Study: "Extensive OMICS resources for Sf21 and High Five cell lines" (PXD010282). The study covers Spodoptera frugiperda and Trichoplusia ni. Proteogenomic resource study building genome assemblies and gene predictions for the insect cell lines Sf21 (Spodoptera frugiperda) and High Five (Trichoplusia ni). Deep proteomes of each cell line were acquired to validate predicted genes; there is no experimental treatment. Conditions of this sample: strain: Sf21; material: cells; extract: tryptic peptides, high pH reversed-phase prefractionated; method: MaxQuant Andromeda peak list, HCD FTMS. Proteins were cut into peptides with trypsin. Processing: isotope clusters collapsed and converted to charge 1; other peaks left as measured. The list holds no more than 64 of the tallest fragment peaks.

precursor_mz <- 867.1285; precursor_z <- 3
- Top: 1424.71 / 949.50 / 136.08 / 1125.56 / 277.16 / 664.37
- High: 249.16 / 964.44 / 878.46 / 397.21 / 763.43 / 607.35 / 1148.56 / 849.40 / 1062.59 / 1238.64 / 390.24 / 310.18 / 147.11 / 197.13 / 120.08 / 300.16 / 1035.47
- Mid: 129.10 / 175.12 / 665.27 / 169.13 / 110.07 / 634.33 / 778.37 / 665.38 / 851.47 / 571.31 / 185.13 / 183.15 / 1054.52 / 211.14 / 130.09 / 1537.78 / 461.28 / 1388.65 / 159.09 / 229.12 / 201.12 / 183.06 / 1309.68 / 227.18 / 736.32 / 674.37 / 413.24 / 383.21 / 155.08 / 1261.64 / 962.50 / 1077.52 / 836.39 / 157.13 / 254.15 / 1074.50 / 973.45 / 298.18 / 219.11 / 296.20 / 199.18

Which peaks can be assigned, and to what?
110.07 [immonium H], 129.10 [y1-H2O], 130.09 [y1-NH3], 136.08 [immonium Y], 147.11 [y1], 155.08 [int(GP)], 157.13 [int(LA-CO)], 183.15 [int(PL-CO)], 185.13 [int(LA)], 199.18 [int(LL-CO)], 201.12 [int(LS)], 211.14 [int(PL)], 227.18 [int(LL)], 229.12 [int(DL)], 249.16 [a2], 254.15 [int(VGP)], 277.16 [b2], 298.18 [int(PLS)], 300.16 [int(IAD)], 310.18 [y2], 390.24 [b3], 397.21 [y3], 413.24 [int(IADL)], 461.28 [b4], 607.35 [y5], 664.37 [y6], 763.43 [y7], 878.46 [y8], 949.50 [y9], 1054.52 [b9], 1062.59 [y10], 1125.56 [b10], 1238.64 [b11], 1309.68 [b12], 1424.71 [b13], 1537.78 [b14]

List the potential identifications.
YLLAPTHEEAIADLLADVGPLSYK
Conf.: 99%

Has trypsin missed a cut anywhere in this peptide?
There are none.

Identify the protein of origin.
proline--tRNA ligase (LOC118278845, A0A9R0E6F5, Spodoptera frugiperda), residues 111 to 134; it is shared, with other genes numbering 1.